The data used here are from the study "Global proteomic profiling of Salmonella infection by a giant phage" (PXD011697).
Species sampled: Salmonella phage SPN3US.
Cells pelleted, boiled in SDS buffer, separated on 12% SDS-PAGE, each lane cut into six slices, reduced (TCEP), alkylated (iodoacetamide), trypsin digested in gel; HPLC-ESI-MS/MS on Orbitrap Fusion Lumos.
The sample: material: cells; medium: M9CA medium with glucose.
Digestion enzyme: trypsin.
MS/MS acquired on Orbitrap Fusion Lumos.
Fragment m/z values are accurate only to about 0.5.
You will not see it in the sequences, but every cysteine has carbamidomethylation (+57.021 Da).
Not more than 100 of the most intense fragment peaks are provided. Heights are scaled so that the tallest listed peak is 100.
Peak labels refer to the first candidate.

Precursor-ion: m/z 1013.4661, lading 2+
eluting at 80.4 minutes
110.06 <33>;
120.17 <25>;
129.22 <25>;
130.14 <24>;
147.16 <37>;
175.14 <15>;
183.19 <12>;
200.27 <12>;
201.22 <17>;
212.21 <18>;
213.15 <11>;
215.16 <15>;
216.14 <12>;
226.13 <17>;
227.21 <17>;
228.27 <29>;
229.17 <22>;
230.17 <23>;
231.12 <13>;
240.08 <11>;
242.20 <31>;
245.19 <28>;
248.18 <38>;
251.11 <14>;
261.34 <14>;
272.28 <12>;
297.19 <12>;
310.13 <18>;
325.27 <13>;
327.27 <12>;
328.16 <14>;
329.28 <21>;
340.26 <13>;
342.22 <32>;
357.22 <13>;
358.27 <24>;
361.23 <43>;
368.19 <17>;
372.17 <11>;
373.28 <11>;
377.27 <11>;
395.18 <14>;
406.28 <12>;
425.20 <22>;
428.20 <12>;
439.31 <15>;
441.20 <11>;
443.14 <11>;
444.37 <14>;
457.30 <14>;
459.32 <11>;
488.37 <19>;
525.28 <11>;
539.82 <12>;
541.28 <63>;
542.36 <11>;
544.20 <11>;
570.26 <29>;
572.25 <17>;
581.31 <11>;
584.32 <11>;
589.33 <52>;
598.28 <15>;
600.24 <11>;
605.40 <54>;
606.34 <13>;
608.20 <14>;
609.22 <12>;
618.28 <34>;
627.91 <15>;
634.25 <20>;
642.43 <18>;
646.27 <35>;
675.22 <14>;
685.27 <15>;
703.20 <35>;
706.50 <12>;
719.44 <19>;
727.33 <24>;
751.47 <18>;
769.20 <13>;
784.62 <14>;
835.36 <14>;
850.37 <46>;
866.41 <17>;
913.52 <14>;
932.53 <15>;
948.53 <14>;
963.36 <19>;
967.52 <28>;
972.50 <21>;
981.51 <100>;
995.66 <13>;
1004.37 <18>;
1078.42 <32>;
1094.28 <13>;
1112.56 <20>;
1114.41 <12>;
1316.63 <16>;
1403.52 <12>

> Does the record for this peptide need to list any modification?
Yes. What should be reported: oxidation on M14.

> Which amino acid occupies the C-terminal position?
That is lysine (K).

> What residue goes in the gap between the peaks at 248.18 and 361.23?
The gap comes to 113.05. The residue that fits is leucine or isoleucine (L/I), residue mass 113.08.

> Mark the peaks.
y1 147.16, y2 248.18, y3 361.23, y5 605.40, y6 706.50, y7 835.36, y8 948.53, b5 646.27, b6 703.20, b7 850.37, b8 963.36, b9 1078.42, y2-H2O 230.17, b6-H2O 685.27, a2 251.11, a5 618.28, a6 675.22, prec-H2O²⁺ 1004.37, H immonium 110.06, y5 13C 606.34

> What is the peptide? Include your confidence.
1. FMDDHGFLDIETPM[Oxidation]LTK [99%]